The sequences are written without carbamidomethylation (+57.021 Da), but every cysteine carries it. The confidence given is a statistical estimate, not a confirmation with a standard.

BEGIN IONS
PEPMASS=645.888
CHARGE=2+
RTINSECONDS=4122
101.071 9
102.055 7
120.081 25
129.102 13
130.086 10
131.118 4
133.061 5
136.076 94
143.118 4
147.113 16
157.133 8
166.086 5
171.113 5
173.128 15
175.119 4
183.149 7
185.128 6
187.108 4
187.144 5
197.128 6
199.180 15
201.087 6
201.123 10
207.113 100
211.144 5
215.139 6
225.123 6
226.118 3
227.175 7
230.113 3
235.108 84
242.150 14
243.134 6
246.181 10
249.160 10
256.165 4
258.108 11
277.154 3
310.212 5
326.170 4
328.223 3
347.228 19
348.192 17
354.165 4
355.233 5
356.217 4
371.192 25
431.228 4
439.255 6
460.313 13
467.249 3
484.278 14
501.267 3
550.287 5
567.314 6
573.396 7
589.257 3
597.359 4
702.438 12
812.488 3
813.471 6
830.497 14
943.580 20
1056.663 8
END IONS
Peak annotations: 147.113 y1; 246.181 y2; 347.228 y3; 460.313 y4; 573.396 y5; 702.438 y6; 830.497 y7; 943.580 y8; 1056.663 y9; 235.108 b2; 348.192 b3; 129.102 y1-H2O; 130.086 y1-NH3; 812.488 y7-H2O; 813.471 y7-NH3; 207.113 a2; 173.128 int(TV-CO); 187.144 int(LT-CO); 197.128 int(LT-H2O); 199.180 int(IL-CO); 201.123 int(TV); 215.139 int(LT); 225.123 int(EL-H2O); 227.175 int(IL); 230.113 int(QE-CO); 242.150 int(LQ); 243.134 int(EL); 249.160 int(YI-CO); 258.108 int(QE); 277.154 int(YI); 310.212 int(LLT-H2O); 328.223 int(LLT); 355.233 int(ILQ); 356.217 int(ELL); 371.192 int(LQE); 484.278 int(ILQE); 101.071 imm Q; 102.055 imm E; 136.076 imm Y
Plausible peptides: {"AYILQELLTVK": "99%"}
Mods: none; Formula: C61H103N13O17; Calculated monoisotopic mass: 1289.7595 Da; Explained intensity: 82%; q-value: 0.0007; Precursor neutral mass: 1289.761 Da; Termini: one end was not made by the enzyme; Residues whose order the peaks leave open: A1-Y2

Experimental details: This one is from Synechococcus elongatus PCC 7942 = FACHB-805. Conditions of this sample: strain: PCC 7942; material: isolated thylakoid membranes; genotype: wild type; medium: BG11; treatment: growth light (40 µmol photons m-2 s-1); time: 14 days. Digest: trypsin. MS/MS acquired on Q Exactive.